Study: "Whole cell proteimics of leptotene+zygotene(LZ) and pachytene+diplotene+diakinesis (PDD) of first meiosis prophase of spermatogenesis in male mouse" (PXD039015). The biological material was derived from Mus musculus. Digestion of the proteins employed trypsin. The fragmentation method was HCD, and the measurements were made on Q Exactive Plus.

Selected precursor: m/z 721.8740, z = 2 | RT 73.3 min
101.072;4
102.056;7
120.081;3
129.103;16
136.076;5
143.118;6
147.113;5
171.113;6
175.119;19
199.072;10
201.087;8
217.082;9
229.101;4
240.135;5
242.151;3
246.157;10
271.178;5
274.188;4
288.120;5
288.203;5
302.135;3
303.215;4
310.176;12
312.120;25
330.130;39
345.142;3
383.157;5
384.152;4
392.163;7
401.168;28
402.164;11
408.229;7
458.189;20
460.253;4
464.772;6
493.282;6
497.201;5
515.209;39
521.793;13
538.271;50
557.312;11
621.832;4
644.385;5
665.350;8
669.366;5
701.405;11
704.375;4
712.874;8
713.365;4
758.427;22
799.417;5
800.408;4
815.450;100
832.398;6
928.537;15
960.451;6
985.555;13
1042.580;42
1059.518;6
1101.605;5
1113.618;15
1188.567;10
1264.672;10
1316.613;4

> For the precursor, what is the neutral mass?
A neutral mass of 1441.733 Da follows from (m/z − 1.00728) × 2.

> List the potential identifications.
[+42.0106]-ASEAGGIGGGGGGGKIR
Match probability: 99%

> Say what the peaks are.
- imm E, 102.056
- int GI-CO, 143.118
- int GI, 171.113
- y1+, 175.119
- int SE-H2O, 199.072
- b2+, 201.087
- int SE, 217.082
- y2-NH3+, 271.178
- int SEA, 288.120
- y2+, 288.203
- a3+, 302.135
- b3-H2O+, 312.120
- b3+, 330.130
- int SEAG, 345.142
- b4-H2O+, 383.157
- b4+, 401.168
- y10++, 408.229
- b5+, 458.189
- y11++, 464.772
- y12++, 493.282
- b6-H2O+, 497.201
- b6+, 515.209
- y13++, 521.793
- y14++, 557.312
- y15++, 621.832
- y7+, 644.385
- y16++, 665.350
- y8+, 701.405
- prec-H2O++, 712.874
- prec-NH3++, 713.365
- y9+, 758.427
- y10+, 815.450
- y11+, 928.537
- y12+, 985.555
- y13+, 1042.580
- y14+, 1113.618
Further peaks fit a co-eluting peptide: KQEVQAWDGEVR, 2+, precursor 722.87. Ions: y2+ 274.188, y4+ 460.253, y7+ 832.398, y8+ 960.451, y9+ 1059.518, y10+ 1188.567